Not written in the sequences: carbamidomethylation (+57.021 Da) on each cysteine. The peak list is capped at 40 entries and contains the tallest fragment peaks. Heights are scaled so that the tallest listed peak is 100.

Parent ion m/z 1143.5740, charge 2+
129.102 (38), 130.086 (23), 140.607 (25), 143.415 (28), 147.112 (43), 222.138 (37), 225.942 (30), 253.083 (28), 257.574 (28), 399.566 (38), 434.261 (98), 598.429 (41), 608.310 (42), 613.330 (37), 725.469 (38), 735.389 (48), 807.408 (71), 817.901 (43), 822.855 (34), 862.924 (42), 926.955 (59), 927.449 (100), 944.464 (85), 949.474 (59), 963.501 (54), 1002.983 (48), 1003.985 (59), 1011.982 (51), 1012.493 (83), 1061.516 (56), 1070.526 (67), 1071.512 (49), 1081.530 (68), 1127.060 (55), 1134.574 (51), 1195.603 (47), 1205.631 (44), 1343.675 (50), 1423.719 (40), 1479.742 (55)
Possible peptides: {"KQDQIGHHHIEVETAESTVK": 0.90}
PTMs: none
Molecular formula: C97H156N30O34
Error: -2.9 ppm
Bond coverage: 8 of 19
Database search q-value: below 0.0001
Observed mass: 2285.133 Da
Residues whose order the peaks leave open: K1-I5, G6-H7, I10-E11, V12-E13, T14-E16, S17-V19
Fragment assignments:
129.102	y1-H2O
130.086	y1-NH3
147.112	y1
434.261	y4
613.330	b5
735.389	y7
807.408	b7
817.901	b14-H2O²⁺
926.955	b16²⁺
927.449	b8-NH3
944.464	b8
949.474	y17-NH3²⁺
963.501	y9
1011.982	b18-H2O²⁺
1012.493	b18-H2O²⁺ iso1
1061.516	b19-H2O²⁺
1070.526	b19²⁺
1081.530	b9
1134.574	p-H2O²⁺
1205.631	y11
1479.742	y13

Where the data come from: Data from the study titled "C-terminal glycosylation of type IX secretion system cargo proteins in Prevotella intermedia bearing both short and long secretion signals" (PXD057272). The sample is from Prevotella intermedia ATCC 25611 = DSM 20706. Conditions of this sample: strain: ATCC 25611; medium: brain-heart infusion and tryptic soy broth with hemin, vitamin K and cysteine; time: 24 h growth. The enzyme used for digestion was trypsin. The instrument was Orbitrap Fusion Lumos.